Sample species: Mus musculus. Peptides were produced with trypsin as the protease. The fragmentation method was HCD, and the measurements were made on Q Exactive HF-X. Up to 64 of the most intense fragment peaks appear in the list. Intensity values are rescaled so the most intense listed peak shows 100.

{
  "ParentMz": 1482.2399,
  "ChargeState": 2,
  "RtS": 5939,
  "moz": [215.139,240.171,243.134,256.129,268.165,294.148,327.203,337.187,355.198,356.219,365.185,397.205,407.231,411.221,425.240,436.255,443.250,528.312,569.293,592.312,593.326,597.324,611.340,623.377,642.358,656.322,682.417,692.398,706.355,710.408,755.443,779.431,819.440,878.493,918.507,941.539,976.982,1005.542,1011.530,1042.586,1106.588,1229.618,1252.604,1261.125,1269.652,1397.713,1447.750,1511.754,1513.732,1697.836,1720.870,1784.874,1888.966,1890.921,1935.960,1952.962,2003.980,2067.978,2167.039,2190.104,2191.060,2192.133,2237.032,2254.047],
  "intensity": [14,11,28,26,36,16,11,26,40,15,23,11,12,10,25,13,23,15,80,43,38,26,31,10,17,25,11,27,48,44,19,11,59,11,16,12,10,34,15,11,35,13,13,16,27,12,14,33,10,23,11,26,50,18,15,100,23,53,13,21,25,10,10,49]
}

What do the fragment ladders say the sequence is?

With m/z 1482.2399 and charge 2+, the precursor has a neutral mass of 2962.465 Da.

Stepping through the y ions from the C-terminus, beginning from water plus a proton (19.018):
y2 294.148: +275.130 = a gap that fits F + Q, or K + M(+15.99) (order open)
y3 365.185: +71.037 = A
y(n) 592.312: +227.127 = a gap that fits A + R, or L/I + N, or Q + V (order open)
y(n) 706.355: +114.043 = N
y(n) 819.440: +113.085 = L/I
y(n) 918.507: +99.067 = V
y(n) 1005.542: +87.035 = S
y(n) 1106.588: +101.046 = T
y(n) 1269.652: +163.064 = Y
y(n) 1397.713: +128.061 = Q
y(n) 1511.754: +114.041 = N
y(n) 1697.836: +186.082 = W
y(n) 1784.874: +87.038 = S
y(n) 1952.962: +168.088 = a gap that fits A + P (order open)
y(n) 2067.978: +115.016 = D
y(n) 2167.039: +99.061 = V
Taking the last y ion from MH+ leaves 796.43 = residues left unassigned

Reading the b ions from the N-terminus, with a proton (1.007) as the start:
b2 243.134: +242.127 = a gap that fits E + L/I, or K + N (order open)
b3 356.219: +113.085 = L/I
b4 443.250: +87.031 = S
b6 611.340: +168.090 = a gap that fits A + P (order open)
b7 710.408: +99.068 = V
b(n) 1011.530: +301.122 = a gap that fits D + W (order open)

b 710.408 plus y 2167.039 differs from the neutral mass plus two protons by 87.03 = S

What the steps support is <gap 242.127>LS<gap 168.090>VSVD<gap 168.088>SWNQYTSVLN<gap 227.127>A<gap 275.130>; they leave the rest open. Each L may be isoleucine.

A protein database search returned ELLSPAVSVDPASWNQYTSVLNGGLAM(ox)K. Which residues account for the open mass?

242.127 = EL (calculated 242.127)
168.090 = PA (calculated 168.090)
168.088 = PA (calculated 168.090)
227.127 = GGL (calculated 227.127)
275.130 = M(ox)K (calculated 275.130)
Its calculated mass is 2962.475 Da, and the precursor gives 2962.465.

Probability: 0.99
Fragment matches: {"a2": 215.139, "b2": 243.134, "int SPA": 256.129, "int PAV": 268.165, "y2": 294.148, "int VLN": 327.203, "int SPAV": 355.198, "b3": 356.219, "y3": 365.185, "b4-H2O": 425.240, "b4": 443.250, "y6-CH4SO": 528.312, "int PAVSVD": 569.293, "y6": 592.312, "b6-H2O": 593.326, "b6": 611.340, "y7-CH4SO": 642.358, "a7": 682.417, "b7-H2O": 692.398, "y7": 706.355, "b7": 710.408, "y8-CH4SO": 755.443, "b8-H2O": 779.431, "y8": 819.440, "b9-H2O": 878.493, "y9": 918.507, "y10-CH4SO": 941.539, "y18²⁺": 976.982, "y10": 1005.542, "b10": 1011.530, "y11-CH4SO": 1042.586, "y11": 1106.588, "y24²⁺": 1261.125, "y12": 1269.652, "y13": 1397.713, "y14-CH4SO": 1447.750, "y14": 1511.754, "y15": 1697.836, "y16-CH4SO": 1720.870, "y16": 1784.874, "y18-CH4SO": 1888.966, "y18": 1952.962, "y19-CH4SO": 2003.980, "y19": 2067.978, "y20": 2167.039}